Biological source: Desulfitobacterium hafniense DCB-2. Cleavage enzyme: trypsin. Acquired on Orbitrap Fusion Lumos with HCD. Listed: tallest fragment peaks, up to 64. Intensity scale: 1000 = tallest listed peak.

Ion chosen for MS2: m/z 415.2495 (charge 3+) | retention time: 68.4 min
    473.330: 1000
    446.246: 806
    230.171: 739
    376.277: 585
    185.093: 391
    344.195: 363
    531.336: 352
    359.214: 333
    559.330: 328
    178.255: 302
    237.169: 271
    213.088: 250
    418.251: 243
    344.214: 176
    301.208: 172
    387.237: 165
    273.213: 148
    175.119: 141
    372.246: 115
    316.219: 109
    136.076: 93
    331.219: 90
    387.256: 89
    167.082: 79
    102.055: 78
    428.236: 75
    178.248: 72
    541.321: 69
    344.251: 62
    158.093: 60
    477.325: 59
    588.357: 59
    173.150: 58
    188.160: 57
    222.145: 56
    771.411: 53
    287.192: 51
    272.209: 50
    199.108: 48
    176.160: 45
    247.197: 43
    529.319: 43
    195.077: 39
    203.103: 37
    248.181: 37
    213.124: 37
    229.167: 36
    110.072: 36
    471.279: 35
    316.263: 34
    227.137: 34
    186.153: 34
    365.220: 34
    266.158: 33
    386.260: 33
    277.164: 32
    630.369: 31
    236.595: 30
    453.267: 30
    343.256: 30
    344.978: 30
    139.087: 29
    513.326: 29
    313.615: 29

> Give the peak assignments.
{"102.055": "imm E", "185.093": "internal-PD-CO", "213.088": "internal-PD", "230.171": "tag ion", "237.169": "y2²⁺", "331.219": "a1", "359.214": "b1", "376.277": "y1", "418.251": "a2", "428.236": "b2-H2O", "446.246": "b2", "473.330": "y2", "531.336": "a3", "541.321": "b3-H2O", "559.330": "b3", "588.357": "y3", "771.411": "b5"}

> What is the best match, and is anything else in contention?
{"(tmt)-ESIPDPK(tmt)": "very high"}

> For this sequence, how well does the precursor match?
Calculated m/z: 415.2481; error: +3.3 ppm.

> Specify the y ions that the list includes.
y1, y2 and y3.